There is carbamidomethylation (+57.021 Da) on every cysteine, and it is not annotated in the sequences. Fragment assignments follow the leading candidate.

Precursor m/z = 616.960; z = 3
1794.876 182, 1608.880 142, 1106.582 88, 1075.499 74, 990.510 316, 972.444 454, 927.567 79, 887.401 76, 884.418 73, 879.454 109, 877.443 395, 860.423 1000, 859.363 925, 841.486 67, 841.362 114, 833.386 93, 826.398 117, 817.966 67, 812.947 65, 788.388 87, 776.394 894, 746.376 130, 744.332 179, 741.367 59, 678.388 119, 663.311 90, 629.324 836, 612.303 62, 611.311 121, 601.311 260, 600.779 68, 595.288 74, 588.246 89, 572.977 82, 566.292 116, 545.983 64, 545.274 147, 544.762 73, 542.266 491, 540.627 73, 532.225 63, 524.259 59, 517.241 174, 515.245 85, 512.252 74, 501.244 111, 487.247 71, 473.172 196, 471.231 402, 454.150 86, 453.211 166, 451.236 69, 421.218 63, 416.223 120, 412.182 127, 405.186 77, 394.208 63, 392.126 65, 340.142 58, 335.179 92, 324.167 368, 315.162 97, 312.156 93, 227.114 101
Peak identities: y_2 +AH 227.114 | y_3 +P 324.167 | y_4 +F 471.231 | y_5 +A 542.266 | y_7 +DS 744.332 | y_8 +D 859.363 | y_9 +I 972.444 | b_3 +KGE 315.162 | b_6 +NSL 629.324 | b_7 +F 776.394 | b_8 +T 877.443 | b_4-NH3 412.182 | b_6-H2O 611.311 | b_6-NH3 612.303 | b_8-NH3 860.423 | b_9-NH3++ 487.247 | b_10-NH3++ 544.762
Sequence: KGENSLFTIDDSAFPAH
Estimated confidence: almost certain, 99%
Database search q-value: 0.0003; Measured neutral mass: 1847.858 Da; Peptide ends: one end was not made by the enzyme; Residues the ladder does not order: K1-E3, N4-L6, D11-S12, A16-H17

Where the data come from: Source organism: Flavobacterium johnsoniae. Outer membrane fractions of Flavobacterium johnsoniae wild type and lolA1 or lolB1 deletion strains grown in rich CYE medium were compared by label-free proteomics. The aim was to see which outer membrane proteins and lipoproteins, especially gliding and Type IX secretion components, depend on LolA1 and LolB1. Proteolysis was carried out with trypsin. What were the spectra measured on? timsTOF Pro.